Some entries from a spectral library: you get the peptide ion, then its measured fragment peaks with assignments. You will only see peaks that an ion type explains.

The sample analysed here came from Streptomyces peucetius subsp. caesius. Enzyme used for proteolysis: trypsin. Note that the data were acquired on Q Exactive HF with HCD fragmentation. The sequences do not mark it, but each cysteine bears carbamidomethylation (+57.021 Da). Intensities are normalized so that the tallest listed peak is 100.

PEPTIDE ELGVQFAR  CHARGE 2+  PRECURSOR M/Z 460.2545
<pre>
72.081[75] "Imm-V"
84.045[14] "Imm-E-H2O"
86.097[100] "Imm-L/I"
101.071[10] "Imm-Q"
102.055[10] "a1+"
120.081[12] "Imm-F"
129.102[58] "GV-CO internal"
157.097[7] "GV internal"
158.092[8] "y1-NH3+"
175.119[43] "y1+"
215.139[60] "a2+"
225.123[20] "b2-H2O+"
246.156[14] "y2+"
376.195[8] "y3-NH3+"
393.225[29] "y3+"
503.272[6] "y4-H2O+"
504.257[17] "y4-NH3+"
521.284[59] "y4+"
677.374[36] "y6+"
</pre>
Est. probability: 0.99

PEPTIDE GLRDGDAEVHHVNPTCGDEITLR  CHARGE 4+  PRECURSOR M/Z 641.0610
<pre>
212.103[12] "NP internal"
237.136[14] "VH internal"
288.203[18] "y2+"
333.087[10] "CGD internal"
351.178[15] "HVN internal"
389.251[51] "y3+"
467.560[25] "b13+++"
502.337[43] "y4+"
525.753[14] "b10++"
594.281[31] "b11++"
613.370[19] "y5-H2O+"
614.286[37] "b6+"
631.378[48] "y5+"
643.815[29] "b12++"
692.326[10] "b13-NH3++"
700.836[100] "b13++"
746.401[24] "y6+"
790.875[13] "b15-H2O++"
803.430[49] "y7+"
814.369[32] "b8+"
913.430[22] "b9+"
963.455[72] "y8+"
1050.496[34] "b10+"
</pre>
Est. probability: 0.99